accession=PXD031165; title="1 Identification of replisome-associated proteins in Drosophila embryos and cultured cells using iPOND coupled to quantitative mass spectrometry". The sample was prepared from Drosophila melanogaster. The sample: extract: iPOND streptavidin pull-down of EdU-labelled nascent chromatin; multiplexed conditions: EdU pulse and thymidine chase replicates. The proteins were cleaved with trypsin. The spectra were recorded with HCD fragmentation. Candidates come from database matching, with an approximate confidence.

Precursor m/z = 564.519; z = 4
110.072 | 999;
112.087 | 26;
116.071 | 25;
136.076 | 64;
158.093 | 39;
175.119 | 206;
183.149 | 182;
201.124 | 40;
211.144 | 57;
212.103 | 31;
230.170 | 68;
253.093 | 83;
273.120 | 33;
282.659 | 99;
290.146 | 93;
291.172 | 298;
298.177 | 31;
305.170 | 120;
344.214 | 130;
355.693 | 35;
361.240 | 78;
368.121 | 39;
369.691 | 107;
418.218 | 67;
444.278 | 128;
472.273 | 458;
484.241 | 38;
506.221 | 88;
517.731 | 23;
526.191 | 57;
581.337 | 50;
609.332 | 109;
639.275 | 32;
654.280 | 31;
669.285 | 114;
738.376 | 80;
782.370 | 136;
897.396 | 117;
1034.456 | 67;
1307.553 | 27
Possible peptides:
- (+229.16)-NQHEPISADHDLYSEDR (almost certain)
Elemental formula: C92[13C]4H144N27[15N]O35
Calculated monoisotopic mass: 2254.0453 Da
Stretches of unproven order: S7-D9, S14-E15
Labelled peaks: y1 175.119 | y2 290.146 | y4 506.221 | y5 669.285 | y6 782.370 | y7 897.396 | y8 1034.456 | y8^2 517.731 | y11 1307.553 | y11^2 654.280 | b1 344.214 | b2 472.273 | b3 609.332 | b3^2 305.170 | b4 738.376 | b4^2 369.691 | b5^2 418.218 | y1-NH3 158.093 | y2-NH3 273.120 | a2 444.278 | a3 581.337 | PI-CO internal 183.149 | IS internal 201.124 | PI internal 211.144 | DH internal 253.093 | PIS internal 298.177 | DHD internal 368.121 | PISAD internal 484.241 | Imm-H 110.072 | Imm-R-NH3 112.087 | Imm-Y 136.076 | whole tag 230.170